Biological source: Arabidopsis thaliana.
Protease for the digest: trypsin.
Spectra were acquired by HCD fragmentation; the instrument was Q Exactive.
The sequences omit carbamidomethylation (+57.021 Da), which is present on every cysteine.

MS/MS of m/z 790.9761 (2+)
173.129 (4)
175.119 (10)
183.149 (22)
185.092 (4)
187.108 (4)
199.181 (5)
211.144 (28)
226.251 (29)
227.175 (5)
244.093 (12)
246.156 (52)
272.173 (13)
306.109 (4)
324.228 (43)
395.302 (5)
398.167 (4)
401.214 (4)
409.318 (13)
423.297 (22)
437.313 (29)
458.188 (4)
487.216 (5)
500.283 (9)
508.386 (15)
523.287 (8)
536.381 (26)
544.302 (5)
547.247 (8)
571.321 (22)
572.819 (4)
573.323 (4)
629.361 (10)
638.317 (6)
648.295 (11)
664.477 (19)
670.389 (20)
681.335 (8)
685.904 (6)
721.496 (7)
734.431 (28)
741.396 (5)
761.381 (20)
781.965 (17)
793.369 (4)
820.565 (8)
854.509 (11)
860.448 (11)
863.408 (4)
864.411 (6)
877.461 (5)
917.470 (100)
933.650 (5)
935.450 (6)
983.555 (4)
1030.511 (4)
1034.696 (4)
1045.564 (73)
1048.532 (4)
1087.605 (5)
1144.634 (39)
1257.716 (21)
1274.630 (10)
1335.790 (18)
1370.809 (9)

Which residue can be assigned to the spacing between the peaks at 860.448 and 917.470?
With a residue mass of 57.021, glycine (G) matches the gap of 57.022.

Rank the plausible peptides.
LPILVKGVLTGEDAR
How sure: confident, 99%

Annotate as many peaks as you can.
175.119: y1
183.149: a2
199.181: IL-CO internal
211.144: b2
227.175: IL internal
246.156: y2
324.228: b3
409.318: a4
423.297: PILV internal
437.313: b4
508.386: a5
523.287: y10²⁺
536.381: b5
547.247: y5
572.819: y11²⁺
573.323: y11²⁺ M+1
629.361: y12²⁺
648.295: y6
664.477: b6
685.904: y13²⁺
721.496: b7
734.431: y14²⁺
761.381: y7
781.965: precursor-H2O²⁺
820.565: b8
860.448: y8
917.470: y9
933.650: b9
1034.696: b10
1045.564: y10
1144.634: y11
1257.716: y12
1335.790: b13
1370.809: y13

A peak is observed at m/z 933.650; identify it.
m/z 933.650 is labelled b9, which refers to the first 9 residues (LPILVKGVL), charge 1+.

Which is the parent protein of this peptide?
Glycolate oxidase 1 (GLO1, Q9LRR9), residues 225 to 239; it is shared, with other genes numbering 4.

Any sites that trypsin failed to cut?
1 altogether: after K6.

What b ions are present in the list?
b2, b3, b4, b5, b6, b7, b8, b9, b10 and b13.